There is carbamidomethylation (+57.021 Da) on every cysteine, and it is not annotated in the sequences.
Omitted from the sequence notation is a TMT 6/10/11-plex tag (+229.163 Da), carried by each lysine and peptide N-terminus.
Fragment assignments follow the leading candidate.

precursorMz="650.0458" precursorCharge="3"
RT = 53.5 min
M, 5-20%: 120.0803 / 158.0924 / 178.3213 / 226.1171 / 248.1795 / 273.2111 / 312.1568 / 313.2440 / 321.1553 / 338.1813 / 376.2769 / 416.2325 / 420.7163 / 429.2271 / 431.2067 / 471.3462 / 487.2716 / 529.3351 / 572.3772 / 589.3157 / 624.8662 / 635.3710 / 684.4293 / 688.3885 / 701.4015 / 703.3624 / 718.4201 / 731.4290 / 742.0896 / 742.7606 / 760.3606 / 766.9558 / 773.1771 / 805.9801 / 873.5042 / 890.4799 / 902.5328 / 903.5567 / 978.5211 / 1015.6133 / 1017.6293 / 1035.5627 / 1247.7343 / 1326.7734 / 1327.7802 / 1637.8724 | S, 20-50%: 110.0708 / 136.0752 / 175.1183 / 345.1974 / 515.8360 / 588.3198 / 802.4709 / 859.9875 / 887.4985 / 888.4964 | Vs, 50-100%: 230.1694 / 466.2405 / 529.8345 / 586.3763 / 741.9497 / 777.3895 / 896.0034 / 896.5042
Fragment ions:
175.12: y_1
338.18: y_2
466.24: y_3
777.39: y_6
890.48: y_7
1247.73: y_8
731.43: y_10²⁺
766.96: y_11²⁺
802.47: y_12²⁺
345.20: b_1
416.23: b_2
487.27: b_3
588.32: b_4
701.40: b_5
529.83: b_6²⁺
586.38: b_7²⁺
684.43: b_9²⁺
741.95: b_10²⁺
805.98: b_11²⁺
158.09: y_1-NH3
321.16: y_2-NH3
760.36: y_6-NH3
312.16: PVD internal
471.35: IK internal
136.08: Imm-Y
230.17: cleaved tag
Best candidate: DAATIKLPVDQYR, probability 99%
Formula: C82[13C]8H148N20[15N]2O25
Theoretical neutral mass: 1947.1195 Da
Precursor error: -2.0 ppm
Matched intensity: 59%
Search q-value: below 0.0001
Species: Homo sapiens
Measured neutral mass: 1947.116 Da

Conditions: Species: Homo sapiens. Protein digestion was performed with trypsin. MS2 spectra: HCD, acquired on Orbitrap Fusion Lumos.